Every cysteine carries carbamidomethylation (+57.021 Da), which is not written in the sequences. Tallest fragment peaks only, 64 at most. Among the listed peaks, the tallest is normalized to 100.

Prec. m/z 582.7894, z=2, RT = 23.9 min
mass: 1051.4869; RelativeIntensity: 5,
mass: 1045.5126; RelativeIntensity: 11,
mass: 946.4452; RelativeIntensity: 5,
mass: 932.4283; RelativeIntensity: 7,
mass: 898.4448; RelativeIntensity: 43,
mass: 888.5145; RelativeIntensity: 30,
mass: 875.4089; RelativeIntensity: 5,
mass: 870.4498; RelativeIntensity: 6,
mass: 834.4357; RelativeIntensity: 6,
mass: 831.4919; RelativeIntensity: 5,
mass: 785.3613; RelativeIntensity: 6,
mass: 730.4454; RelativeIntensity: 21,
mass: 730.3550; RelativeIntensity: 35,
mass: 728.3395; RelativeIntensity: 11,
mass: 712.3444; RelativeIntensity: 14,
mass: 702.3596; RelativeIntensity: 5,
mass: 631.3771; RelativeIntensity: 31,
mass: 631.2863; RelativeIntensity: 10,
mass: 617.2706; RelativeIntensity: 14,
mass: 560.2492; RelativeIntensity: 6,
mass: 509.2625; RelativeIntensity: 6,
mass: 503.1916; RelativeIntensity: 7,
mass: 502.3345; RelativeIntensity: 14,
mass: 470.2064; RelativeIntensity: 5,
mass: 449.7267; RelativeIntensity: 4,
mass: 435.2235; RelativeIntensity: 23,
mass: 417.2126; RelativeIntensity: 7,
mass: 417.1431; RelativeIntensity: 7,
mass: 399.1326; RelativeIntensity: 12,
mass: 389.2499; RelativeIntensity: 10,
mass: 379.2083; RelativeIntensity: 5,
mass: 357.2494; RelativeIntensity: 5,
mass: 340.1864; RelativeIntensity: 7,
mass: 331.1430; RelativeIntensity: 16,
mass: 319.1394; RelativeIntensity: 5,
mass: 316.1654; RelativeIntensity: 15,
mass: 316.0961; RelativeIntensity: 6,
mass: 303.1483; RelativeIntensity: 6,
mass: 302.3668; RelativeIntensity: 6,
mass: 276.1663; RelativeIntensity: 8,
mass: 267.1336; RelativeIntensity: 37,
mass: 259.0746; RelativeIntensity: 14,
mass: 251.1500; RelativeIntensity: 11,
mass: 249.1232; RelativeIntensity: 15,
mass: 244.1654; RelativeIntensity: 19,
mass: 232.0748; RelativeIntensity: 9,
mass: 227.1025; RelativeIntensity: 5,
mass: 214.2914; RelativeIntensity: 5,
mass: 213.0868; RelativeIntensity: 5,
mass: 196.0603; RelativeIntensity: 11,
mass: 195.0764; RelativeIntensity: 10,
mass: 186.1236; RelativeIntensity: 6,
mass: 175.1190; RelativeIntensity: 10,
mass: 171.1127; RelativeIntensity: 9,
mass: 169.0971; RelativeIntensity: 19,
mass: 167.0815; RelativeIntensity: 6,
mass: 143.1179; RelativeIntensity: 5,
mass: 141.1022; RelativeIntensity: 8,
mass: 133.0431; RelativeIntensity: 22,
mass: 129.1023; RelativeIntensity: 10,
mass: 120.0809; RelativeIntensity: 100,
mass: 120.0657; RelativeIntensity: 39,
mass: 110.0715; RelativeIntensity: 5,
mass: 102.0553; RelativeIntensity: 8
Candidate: LGCGDKVPAFT
Posterior probability: 0.99
Formula: C51H81N13O16S
Calculated monoisotopic mass: 1163.5645 Da
Intensity explained: 57%
Cleavages seen: 8 of 10
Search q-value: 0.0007
Specificity: one end was not made by the enzyme
Peak annotations: y1 = 120.0657, y2 = 267.1336, y4 = 435.2235, y8 = 834.4357, y10 = 1051.4869, b2 = 171.1127, b3 = 331.1430, b5 = 503.1916, b6 = 631.2863, b7 = 730.3550, b9 = 898.4448, b9++ = 449.7267, b10 = 1045.5126, y1-H2O = 102.0553, y2-H2O = 249.1232, y4-H2O = 417.2126, b7-H2O = 712.3444, a2 = 143.1179, a3 = 303.1483, a7 = 702.3596, a9 = 870.4498, PA-CO internal = 141.1022, PA internal = 169.0971, PAF internal = 316.1654, imm(F) = 120.0809, imm(C(cam)) = 133.0431

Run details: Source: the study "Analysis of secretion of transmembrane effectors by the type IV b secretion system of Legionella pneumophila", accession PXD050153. Species: Legionella pneumophila. The digestion used trypsin. Mass spectrometer Q Exactive, fragmentation HCD.